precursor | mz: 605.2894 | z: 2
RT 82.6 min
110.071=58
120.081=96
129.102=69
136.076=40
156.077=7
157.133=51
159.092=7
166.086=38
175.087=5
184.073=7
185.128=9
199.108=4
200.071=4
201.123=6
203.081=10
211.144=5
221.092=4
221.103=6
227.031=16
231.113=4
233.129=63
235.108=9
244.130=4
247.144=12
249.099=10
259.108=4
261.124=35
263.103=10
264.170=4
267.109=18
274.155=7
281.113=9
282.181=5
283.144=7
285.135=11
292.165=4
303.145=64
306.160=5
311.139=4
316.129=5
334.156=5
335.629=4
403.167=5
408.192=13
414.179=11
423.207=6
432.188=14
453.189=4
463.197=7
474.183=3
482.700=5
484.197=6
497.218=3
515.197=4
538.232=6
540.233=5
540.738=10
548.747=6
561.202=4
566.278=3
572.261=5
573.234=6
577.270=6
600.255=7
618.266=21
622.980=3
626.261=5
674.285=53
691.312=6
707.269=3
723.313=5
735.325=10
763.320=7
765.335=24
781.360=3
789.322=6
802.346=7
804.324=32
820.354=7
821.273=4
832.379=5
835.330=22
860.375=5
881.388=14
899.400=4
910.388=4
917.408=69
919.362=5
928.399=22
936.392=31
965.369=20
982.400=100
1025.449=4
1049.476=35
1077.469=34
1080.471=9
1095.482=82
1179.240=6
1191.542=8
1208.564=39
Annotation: 110.07: Imm-H; 120.08: Imm-F; 136.08: Imm-Y; 157.13: a2; 159.09: Imm-W; 166.09: y1; 185.13: b2; 264.17: b3-H2O; 282.18: b3; 285.14: y2-H2O; 303.15: y2; 408.19: internal PYF; 414.18: y3-H2O; 432.19: y3; 453.19: internal WEH; 463.20: internal FWE; 497.22: internal YFW; 600.26: y4-H2O; 618.27: y4; 626.26: internal YFWE; 723.31: internal PYFWE; 765.34: y5; 860.38: internal PYFWEH; 910.39: y6-H2O; 928.40: y6; 1025.45: y7
Suggested sequence: ALPYFWEHF (prob. 0.99)
Mods: none | Elemental formula: C63H76N12O13 | Precursor error: -1.0 ppm | Matched intensity: 33% | Observed mass: 1208.564 Da

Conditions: The specimen is from Homo sapiens. Conditions of this sample: material: lung tumor tissue; clinical group: non-small cell lung carcinoma; extract: MHC class I immunoprecipitation (W6/32), eluted peptides. A protease was not used on the sample before the peptides were measured. Source instrument: orbitrap.